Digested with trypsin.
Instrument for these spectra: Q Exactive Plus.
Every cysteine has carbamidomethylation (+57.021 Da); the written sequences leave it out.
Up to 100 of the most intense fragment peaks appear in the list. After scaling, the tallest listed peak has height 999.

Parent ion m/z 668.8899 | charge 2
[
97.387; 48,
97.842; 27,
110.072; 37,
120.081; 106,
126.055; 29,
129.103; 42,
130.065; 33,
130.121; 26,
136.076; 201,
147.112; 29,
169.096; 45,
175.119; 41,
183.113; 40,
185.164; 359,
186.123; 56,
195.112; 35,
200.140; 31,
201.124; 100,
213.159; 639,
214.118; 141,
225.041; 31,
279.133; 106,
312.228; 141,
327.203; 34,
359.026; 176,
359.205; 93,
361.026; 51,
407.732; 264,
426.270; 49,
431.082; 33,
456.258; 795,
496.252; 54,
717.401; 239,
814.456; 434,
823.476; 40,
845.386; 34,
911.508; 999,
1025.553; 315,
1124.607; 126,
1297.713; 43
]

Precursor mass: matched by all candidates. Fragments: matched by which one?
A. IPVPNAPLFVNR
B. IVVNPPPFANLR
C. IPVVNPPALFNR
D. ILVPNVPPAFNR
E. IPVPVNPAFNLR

Chosen: B (IVVNPPPFANLR). Totals of matched b and y ions: 1 for A, 11 for B, 5 for C, 1 for D and 3 for E.

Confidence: 0.99
Peak labels:
175.119	y1
717.401	y6
359.205	y6²⁺
814.456	y7
407.732	y7²⁺
911.508	y8
456.258	y8²⁺
1025.553	y9
213.159	b2
312.228	b3
426.270	b4
185.164	a2
186.123	internal-VN-CO
195.112	internal-PP
214.118	internal-VN
120.081	imm. F